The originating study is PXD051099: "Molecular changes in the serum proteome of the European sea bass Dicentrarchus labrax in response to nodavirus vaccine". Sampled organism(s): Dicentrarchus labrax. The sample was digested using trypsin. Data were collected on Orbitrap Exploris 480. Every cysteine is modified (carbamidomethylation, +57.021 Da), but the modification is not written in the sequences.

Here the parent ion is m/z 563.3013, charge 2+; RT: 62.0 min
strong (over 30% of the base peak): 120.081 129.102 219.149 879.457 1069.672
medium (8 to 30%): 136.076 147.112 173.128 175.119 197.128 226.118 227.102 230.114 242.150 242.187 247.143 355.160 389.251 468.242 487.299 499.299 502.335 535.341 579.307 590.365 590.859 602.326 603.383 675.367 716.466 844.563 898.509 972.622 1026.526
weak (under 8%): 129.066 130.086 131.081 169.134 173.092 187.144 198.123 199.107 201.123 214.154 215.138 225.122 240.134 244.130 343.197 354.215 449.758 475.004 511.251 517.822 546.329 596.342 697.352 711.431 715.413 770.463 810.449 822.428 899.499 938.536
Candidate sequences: {"VFGFEATNLK": "99%"}
Formula: C53H80N12O15; Calculated monoisotopic mass: 1124.5866 Da; Share of listed intensity explained: 36%; Cleavages seen: 6 of 9; Protein match: LRRCT domain-containing protein (A0A8P4KES8); Species: Dicentrarchus labrax; Observed mass: 1124.588 Da; Stretches of unproven order: A6-L9
Labelled peaks:
Imm-F	120.08
y1-H2O	129.10
y1-NH3	130.09
y1	147.11
a2	219.15
y2-H2O	242.19
b2	247.14
y5	546.33
y6	675.37
y7	822.43
y8	879.46
y9	1026.53